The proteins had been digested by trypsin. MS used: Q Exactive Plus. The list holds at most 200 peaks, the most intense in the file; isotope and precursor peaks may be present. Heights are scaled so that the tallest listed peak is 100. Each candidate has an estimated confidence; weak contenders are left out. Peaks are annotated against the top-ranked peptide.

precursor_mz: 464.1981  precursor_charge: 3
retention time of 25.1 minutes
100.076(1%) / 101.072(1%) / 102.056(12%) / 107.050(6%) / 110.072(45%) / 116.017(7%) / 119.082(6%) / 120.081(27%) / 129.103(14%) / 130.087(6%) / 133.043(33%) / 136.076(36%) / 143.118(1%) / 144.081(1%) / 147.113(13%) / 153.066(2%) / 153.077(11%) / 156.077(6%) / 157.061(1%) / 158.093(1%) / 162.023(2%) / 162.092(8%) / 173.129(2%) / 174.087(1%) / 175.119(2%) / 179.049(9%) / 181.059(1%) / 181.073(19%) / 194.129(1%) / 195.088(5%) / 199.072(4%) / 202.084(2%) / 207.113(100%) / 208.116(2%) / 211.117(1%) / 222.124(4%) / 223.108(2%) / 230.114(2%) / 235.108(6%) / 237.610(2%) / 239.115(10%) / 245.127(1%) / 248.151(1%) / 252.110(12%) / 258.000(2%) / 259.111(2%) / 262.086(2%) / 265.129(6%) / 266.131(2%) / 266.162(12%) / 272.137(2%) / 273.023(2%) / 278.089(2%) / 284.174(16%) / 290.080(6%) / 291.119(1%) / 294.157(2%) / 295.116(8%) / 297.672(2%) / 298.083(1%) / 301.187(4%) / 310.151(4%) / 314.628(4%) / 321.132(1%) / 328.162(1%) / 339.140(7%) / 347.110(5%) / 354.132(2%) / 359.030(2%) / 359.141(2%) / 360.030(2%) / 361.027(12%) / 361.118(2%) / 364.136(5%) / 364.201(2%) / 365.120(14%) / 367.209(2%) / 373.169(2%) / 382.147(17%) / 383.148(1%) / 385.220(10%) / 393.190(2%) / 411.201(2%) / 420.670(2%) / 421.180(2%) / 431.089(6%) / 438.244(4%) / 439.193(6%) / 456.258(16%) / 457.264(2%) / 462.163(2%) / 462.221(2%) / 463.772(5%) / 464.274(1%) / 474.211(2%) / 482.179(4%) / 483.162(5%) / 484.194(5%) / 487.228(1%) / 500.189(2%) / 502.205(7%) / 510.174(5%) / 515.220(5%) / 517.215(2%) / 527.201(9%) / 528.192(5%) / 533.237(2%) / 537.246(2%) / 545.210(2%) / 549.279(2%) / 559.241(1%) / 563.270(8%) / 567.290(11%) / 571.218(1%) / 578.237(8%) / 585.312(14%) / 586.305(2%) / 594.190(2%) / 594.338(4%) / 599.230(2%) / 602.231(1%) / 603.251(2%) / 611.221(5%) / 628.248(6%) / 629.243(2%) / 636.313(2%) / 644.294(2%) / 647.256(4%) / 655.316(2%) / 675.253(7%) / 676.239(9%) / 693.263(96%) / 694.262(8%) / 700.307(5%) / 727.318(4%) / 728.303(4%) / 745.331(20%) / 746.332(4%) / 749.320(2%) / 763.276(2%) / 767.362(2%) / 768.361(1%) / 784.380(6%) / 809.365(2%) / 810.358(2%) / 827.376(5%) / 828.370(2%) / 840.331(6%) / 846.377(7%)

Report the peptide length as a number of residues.
11 amino acid residues.

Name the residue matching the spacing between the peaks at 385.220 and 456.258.
The separation is 71.038, consistent with alanine (A) at residue mass 71.037.

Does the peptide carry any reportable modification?
Yes, it is modified: carbamylation on the N-terminus and carbamidomethylation on C6.

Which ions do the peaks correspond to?
147.11 → y1
284.17 → y2
385.22 → y3
456.26 → y4
745.33 → y6
373.17 → y6 2+
846.38 → y7
181.07 → b1
295.12 → b2
382.15 → b3
545.21 → b4
129.10 → y1-H2O
130.09 → y1-NH3
266.16 → y2-H2O
367.21 → y3-H2O
438.24 → y4-H2O
567.29 → y5-H2O
727.32 → y6-H2O
728.30 → y6-NH3
278.09 → b2-NH3
364.14 → b3-H2O
365.12 → b3-NH3
527.20 → b4-H2O
628.25 → b5-H2O
314.63 → b5-H2O 2+
153.08 → a1
517.22 → a4
310.15 → int ATH
361.12 → int C[Carbamidomethyl]EA
439.19 → int EATH
462.16 → int TC[Carbamidomethyl]EA
102.06 → immonium E
110.07 → immonium H
133.04 → immonium C(cam)
136.08 → immonium Y
383.15 → b3 isotope
457.26 → y4 isotope
746.33 → y6 isotope

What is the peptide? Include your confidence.
  [Carbamyl]-HNSYTC[Carbamidomethyl]EATHK - 90%

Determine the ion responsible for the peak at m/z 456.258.
The ion observed at m/z 456.258 is y4. It represents the last 4 residues (ATHK), charge 1+.

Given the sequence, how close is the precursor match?
The calculated m/z is 464.1983, so the error is -0.5 ppm.

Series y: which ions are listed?
y1, y2, y3, y4, y6 and y7.